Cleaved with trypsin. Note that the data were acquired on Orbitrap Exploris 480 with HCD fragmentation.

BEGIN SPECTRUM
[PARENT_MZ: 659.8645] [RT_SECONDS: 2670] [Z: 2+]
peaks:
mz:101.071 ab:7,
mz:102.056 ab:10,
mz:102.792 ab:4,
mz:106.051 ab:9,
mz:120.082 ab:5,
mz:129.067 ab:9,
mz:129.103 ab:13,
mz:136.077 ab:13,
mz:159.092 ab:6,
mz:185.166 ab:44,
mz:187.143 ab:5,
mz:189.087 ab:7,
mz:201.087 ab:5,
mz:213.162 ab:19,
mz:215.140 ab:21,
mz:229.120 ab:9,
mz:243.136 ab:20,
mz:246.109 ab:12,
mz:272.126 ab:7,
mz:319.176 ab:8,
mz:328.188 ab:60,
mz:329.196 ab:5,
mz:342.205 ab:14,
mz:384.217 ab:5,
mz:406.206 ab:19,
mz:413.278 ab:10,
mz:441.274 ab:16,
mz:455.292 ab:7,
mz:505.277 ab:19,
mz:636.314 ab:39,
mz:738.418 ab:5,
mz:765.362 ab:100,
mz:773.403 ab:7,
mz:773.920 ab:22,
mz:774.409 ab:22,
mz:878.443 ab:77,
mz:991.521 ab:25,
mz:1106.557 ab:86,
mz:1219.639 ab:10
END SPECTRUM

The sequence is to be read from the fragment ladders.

The precursor, m/z 659.8645 with charge state 2+, has neutral mass 1317.714 Da.

y ladder as read from the C-terminus, with water plus a proton (19.018) as the base:
y(n) 319.176: +300.158 = residues not identified by this step
y(n) 406.206: +87.030 = S
y(n) 505.277: +99.071 = V
y(n) 636.314: +131.037 = M
y(n) 765.362: +129.048 = E
y(n) 878.443: +113.081 = L/I
y(n) 991.521: +113.078 = L/I
y(n) 1106.557: +115.036 = D
y(n) 1219.639: +113.082 = L/I
Intact peptide (MH+) less the final y ion: 99.08 = V

b ladder as read from the N-terminus, with a proton (1.007) as the base:
b2 213.162: +212.155 = maybe L/I + V; order not shown
b3 328.188: +115.026 = D
b4 441.274: +113.086 = L/I

These singly charged ions give only part of the sequence: VLDLLEMVS<gap 300.158>. Mass does not tell L from I, so L stands for either.

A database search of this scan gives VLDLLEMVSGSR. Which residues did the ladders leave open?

300.158 = GSR (calculated 300.155)
Peptide mass: 1317.696 Da (calculated).

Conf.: very likely
Interpreted peaks:
mz,ion
319.18,y3
406.21,y4
505.28,y5
636.31,y6
765.36,y7
878.44,y8
991.52,y9
1106.56,y10
1219.64,y11
213.16,b2
328.19,b3
441.27,b4
185.17,a2
413.28,a4
215.14,internal LE-CO
229.12,internal LD
243.14,internal LE
342.21,internal LDL
455.29,internal LDLL
102.06,E immonium